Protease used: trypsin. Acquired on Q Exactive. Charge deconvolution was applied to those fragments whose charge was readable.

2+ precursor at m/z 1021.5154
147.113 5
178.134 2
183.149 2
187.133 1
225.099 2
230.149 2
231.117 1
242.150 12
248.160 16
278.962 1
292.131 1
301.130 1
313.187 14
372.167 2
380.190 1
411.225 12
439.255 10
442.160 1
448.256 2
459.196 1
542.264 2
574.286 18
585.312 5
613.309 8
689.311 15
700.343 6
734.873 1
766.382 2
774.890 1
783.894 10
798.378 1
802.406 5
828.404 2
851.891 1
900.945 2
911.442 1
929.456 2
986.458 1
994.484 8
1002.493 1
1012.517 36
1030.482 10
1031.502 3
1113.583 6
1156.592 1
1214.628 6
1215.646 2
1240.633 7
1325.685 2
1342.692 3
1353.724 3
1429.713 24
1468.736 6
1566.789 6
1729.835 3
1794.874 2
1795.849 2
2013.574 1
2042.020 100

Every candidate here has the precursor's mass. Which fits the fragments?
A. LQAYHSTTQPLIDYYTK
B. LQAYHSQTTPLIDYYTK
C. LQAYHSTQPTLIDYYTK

Answer: B, LQAYHSQTTPLIDYYTK. Matched b and y ions per candidate: 23 for A, 26 for B and 23 for C.

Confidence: 99%
Identified fragments:
* 147.113 = y_1
* 225.099 = internal-HS
* 230.149 = y_2-H2O
* 242.150 = b_2
* 248.160 = y_2
* 301.130 = internal-YH
* 313.187 = b_3
* 372.167 = internal-AYH
* 411.225 = y_3
* 439.255 = internal-PLID
* 442.160 = internal-DYY
* 459.196 = internal-AYHS
* 574.286 = y_4
* 585.312 = a_5
* 613.309 = b_5
* 689.311 = y_5
* 700.343 = b_6
* 734.873 = b_13^2
* 774.890 = y_13-H2O^2
* 783.894 = y_13^2
* 802.406 = y_6
* 828.404 = b_7
* 900.945 = y_15^2
* 911.442 = b_8-H2O
* 929.456 = b_8
* 1030.482 = b_9
* 1113.583 = y_9
* 1214.628 = y_10
* 1240.633 = b_11
* 1342.692 = y_11
* 1353.724 = b_12
* 1429.713 = y_12
* 1468.736 = b_13
* 1566.789 = y_13
* 1729.835 = y_14
* 1794.874 = b_15
* 2042.020 = precursor